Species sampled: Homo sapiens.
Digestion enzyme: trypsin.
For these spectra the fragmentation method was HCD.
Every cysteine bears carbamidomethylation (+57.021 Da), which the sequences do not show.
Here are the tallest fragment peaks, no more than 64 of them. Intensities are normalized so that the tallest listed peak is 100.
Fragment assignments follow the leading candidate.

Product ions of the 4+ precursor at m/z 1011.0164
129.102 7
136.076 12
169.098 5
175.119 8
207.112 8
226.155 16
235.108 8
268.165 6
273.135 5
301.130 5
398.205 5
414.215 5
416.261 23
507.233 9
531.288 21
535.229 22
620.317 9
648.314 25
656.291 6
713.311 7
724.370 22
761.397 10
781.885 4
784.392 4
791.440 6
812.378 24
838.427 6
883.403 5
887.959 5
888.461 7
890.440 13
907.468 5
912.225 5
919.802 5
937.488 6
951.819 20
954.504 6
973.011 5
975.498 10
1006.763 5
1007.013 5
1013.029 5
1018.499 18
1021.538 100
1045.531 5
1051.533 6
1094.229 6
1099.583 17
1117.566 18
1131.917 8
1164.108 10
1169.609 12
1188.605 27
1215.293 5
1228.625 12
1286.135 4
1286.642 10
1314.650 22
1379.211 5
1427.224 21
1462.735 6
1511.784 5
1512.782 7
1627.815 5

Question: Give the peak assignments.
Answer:
175.119  y1+ +R
416.261  y3+ +IQ
531.288  y4+ +D
724.370  y12++
781.885  y13++ +D
838.427  y14++ +I
887.959  y15++ +V
937.488  y16++ +V
973.011  y17++ +A
1021.538  y18++ +P
1099.583  y20++ +GV
1164.108  y21++ +E
1228.625  y22++ +E
1286.135  y23++ +D
1314.650  y24++ +G
1427.224  y26++ +PK
951.819  y26+++
1462.735  y27++ +A
975.498  y27+++
1094.229  y30+++ +EQV
1131.917  y31+++ +L
1169.609  y32+++ +L
1215.293  y33+++ +H
235.108  b2+ +AY
535.229  b4+ +YH
648.314  b5+ +L
761.397  b6+ +L
890.440  b7+ +E
1018.499  b8+ +Q
1117.566  b9+ +V
1188.605  b10+ +A
1013.029  y18-NH3++
784.392  b14-H2O++
207.112  a2+
507.233  a4+
620.317  a5+
1006.763  parent-NH3++++
169.098  AP internal
226.155  PK internal
268.165  VAP internal
273.135  YH-CO internal
301.130  YH internal
398.205  PKGD internal
414.215  YHL internal
656.291  PKGDEE internal
136.076  Imm-Y
888.461  y15++ M+1
1007.013  parent-NH3++++ M+1
1286.642  y23++ M+1

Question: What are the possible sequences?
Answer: AYYHLLEQVAPKGDEEGVPAVVIDMSGLREKDDIQR (99%)

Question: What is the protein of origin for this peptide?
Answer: Plastin-2 (LCP1, P13796), residues 298 to 333.

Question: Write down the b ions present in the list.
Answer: b2, b4, b5, b6, b7, b8, b9 and b10.

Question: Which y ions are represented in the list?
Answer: y1, y3, y4, y12, y13, y14, y15, y16, y17, y18, y20, y21, y22, y23, y24, y26, y27, y30, y31, y32 and y33.